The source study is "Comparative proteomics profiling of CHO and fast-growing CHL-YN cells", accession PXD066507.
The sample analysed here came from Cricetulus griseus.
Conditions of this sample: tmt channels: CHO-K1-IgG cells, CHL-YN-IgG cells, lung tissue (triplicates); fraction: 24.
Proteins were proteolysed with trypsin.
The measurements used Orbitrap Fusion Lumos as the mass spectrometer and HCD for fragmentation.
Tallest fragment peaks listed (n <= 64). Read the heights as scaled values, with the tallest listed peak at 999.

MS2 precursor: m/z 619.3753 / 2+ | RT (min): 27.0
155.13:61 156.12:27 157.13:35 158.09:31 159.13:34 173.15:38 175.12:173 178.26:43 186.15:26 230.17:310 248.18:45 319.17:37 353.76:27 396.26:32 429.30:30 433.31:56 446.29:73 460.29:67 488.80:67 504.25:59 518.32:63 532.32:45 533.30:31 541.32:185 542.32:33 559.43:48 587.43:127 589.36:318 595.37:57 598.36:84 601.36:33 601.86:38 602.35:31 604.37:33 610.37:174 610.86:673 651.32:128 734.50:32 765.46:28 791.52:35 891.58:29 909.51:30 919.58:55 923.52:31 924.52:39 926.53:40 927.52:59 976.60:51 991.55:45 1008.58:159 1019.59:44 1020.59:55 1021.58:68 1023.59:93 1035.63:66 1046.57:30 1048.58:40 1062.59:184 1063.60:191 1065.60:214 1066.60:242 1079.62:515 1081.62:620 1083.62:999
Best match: (+229.16)-K(+229.16)FGQGSR
Posterior probability: 99%
Matched intensity: 29%
Bond coverage: 6 of 6
Observed mass: 1236.736 Da
Identified fragments:
m/z 158.09: y1-NH3
m/z 175.12: y1
m/z 230.17: intact tag
m/z 319.17: y3
m/z 460.29: b4++
m/z 488.80: b5++
m/z 504.25: y5
m/z 532.32: b6++
m/z 559.43: a1
m/z 587.43: b1
m/z 610.37: precursor-H2O++
m/z 610.86: precursor-NH3++
m/z 651.32: y6
m/z 734.50: b2
m/z 791.52: b3
m/z 891.58: a4
m/z 919.58: b4
m/z 976.60: b5